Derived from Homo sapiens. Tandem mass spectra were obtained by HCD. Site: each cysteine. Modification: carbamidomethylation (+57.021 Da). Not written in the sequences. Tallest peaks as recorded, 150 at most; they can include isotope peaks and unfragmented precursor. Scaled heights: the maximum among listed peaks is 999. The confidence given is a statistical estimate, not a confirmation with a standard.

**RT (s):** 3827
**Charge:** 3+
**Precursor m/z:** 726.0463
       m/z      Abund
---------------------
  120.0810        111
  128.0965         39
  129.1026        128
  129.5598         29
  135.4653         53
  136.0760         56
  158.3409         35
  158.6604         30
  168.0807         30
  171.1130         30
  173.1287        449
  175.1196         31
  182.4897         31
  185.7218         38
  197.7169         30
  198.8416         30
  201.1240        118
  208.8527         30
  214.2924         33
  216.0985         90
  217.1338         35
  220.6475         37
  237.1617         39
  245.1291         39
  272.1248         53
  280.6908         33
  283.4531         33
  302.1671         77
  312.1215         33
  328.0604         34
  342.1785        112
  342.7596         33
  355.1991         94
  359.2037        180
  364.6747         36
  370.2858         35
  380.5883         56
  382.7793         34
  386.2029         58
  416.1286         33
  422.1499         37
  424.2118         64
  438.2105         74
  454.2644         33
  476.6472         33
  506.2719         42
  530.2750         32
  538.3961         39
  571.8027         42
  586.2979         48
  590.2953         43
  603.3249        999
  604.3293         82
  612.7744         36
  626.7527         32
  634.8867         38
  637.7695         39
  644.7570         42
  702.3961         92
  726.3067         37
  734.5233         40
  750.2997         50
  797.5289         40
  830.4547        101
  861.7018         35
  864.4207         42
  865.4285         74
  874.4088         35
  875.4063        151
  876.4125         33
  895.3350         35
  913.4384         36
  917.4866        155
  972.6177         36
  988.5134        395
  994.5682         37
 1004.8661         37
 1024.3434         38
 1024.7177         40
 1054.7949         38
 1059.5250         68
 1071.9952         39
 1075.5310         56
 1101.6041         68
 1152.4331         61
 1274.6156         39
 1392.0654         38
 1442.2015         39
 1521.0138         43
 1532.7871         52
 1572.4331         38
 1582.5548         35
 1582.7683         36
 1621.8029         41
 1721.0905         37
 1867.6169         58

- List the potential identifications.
  SLPEKVCNFLASQVPFPSR (confidence 99%)

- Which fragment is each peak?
  m/z 120.0810: imm. F
m/z 173.1287: a2
m/z 175.1196: y1
m/z 201.1240: b2
m/z 216.0985: internal-SQ
m/z 245.1291: y2-NH3
m/z 302.1671: y5++
m/z 342.1785: y3-NH3
m/z 355.1991: internal-PEK
m/z 359.2037: y3
m/z 386.2029: internal-ASQV
m/z 422.1499: internal-CNF
m/z 454.2644: internal-PEKV
m/z 506.2719: y4
m/z 586.2979: y5-NH3
m/z 603.3249: y5
m/z 604.3293: y5 isotope
m/z 702.3961: y6
m/z 830.4547: y7
m/z 917.4866: y8
m/z 988.5134: y9
m/z 1075.5310: b9
m/z 1101.6041: y10
m/z 1621.8029: y14